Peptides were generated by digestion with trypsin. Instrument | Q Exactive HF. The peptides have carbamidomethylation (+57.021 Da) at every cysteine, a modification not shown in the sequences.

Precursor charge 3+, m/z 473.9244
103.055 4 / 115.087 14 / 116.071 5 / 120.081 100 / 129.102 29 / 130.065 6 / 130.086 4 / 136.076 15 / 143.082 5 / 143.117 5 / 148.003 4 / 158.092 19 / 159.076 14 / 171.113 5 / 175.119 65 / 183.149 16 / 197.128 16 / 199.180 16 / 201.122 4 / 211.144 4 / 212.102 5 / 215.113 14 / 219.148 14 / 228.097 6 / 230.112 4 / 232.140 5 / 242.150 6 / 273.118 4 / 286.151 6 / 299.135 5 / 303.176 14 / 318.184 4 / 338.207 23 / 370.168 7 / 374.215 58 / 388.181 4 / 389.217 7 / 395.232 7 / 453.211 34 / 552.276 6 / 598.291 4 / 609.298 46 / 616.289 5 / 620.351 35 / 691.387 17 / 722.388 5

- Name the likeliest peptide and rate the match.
  TGSAALDLAFVAAGR
Posterior probability: 99%

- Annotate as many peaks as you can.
  y1 = 175.12, y2 = 232.14, y3 = 303.18, y4 = 374.22, y6 = 620.35, y7 = 691.39, b2 = 159.08, b5 = 388.18, b7 = 616.29, y1-NH3 = 158.09, y2-NH3 = 215.11, y3-NH3 = 286.15, b3-H2O = 228.10, b4-H2O = 299.14, b5-H2O = 370.17, internal AA-CO = 115.09, internal AA = 143.08, internal VA-CO = 143.12, internal VA = 171.11, internal SAA-H2O = 212.10, internal SAA = 230.11, internal VAA = 242.15, internal AFV = 318.18, internal AFVA = 389.22, imm. F = 120.08